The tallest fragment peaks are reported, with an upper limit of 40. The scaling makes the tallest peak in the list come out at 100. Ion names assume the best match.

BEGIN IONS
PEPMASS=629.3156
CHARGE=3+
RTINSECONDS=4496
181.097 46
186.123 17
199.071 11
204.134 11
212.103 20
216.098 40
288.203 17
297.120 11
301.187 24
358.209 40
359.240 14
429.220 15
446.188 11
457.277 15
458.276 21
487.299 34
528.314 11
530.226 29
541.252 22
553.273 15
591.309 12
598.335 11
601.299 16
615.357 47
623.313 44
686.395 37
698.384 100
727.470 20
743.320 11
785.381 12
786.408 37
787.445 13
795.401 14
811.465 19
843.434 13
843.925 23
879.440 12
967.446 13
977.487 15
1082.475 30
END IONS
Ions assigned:
m/z 288.203: y2
m/z 297.120: b3-H2O
m/z 359.240: y3
m/z 487.299: y4
m/z 541.252: b10-H2O²⁺
m/z 553.273: b5-NH3
m/z 598.335: y5-NH3
m/z 615.357: y5
m/z 623.313: precursor-H2O³⁺
m/z 686.395: y6
m/z 786.408: y14²⁺
m/z 787.445: y7
m/z 795.401: b7-NH3
m/z 843.925: y15²⁺
m/z 879.440: y16²⁺
m/z 967.446: b9-NH3
m/z 1082.475: b10-NH3
Proposed peptides: {"QADVRIEGDDTAQQALR": "99%"}
Mods: none
Monoisotopic mass: 1884.9290 Da
Source protein: Glycosyl hydrolase, family 65 (CT0838, Q8KE52)
Residues: 317-333
Observed mass: 1884.925 Da
Order not shown by the fragments: V4-D10, L16-R17

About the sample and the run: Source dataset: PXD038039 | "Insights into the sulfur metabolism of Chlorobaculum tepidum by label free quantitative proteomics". The specimen is from Chlorobaculum tepidum TLS. Conditions of this sample: material: whole cell lysate; time: 40 hours post incubation. The protease here was trypsin. The method of fragmentation was HCD.